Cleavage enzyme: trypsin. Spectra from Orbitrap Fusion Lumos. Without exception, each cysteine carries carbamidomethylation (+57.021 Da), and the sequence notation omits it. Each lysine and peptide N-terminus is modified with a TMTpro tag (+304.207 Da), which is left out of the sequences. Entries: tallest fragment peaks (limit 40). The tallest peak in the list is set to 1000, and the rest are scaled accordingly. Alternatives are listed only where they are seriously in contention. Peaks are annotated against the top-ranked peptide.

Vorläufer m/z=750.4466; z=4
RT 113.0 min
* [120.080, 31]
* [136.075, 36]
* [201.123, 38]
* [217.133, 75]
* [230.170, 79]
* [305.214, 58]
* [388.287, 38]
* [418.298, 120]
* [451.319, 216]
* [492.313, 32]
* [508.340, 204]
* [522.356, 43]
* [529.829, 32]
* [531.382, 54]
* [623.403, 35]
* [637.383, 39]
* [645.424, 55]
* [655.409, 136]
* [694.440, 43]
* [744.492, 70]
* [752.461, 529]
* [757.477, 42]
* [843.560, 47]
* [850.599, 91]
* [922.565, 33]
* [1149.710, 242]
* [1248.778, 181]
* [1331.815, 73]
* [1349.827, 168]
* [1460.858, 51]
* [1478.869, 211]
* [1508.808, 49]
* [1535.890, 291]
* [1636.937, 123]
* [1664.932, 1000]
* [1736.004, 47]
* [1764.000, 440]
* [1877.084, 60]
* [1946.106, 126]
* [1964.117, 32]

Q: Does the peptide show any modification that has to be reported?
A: None.

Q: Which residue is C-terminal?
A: Lysine, symbol K.

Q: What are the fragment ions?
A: y1 = 451.319, y2 = 508.340, y3 = 655.409, y4 = 752.461, y6 = 922.565, b2 = 850.599, b5 = 1149.710, b6 = 1248.778, b7 = 1349.827, b8 = 1478.869, b9 = 1535.890, b10 = 1664.932, b11 = 1764.000, b12 = 1877.084, b13 = 1964.117, b7-18 = 1331.815, b8-18 = 1460.858, b13-18 = 1946.106, a10 = 1636.937, a11 = 1736.004, internal VT = 201.123, imm F = 120.080, cleaved tag = 305.214

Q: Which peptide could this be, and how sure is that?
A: KLPSDVTEGEVISLGLPFGK
How sure: firm, 98%
Apparently also in the isolation window: GLVAVVTGGASGLGLATAK/3 at m/z 750.79, with y2 = 522.356, y3 = 623.403, b4 = 645.424, y4 = 694.440, b5 = 744.492, b6 = 843.560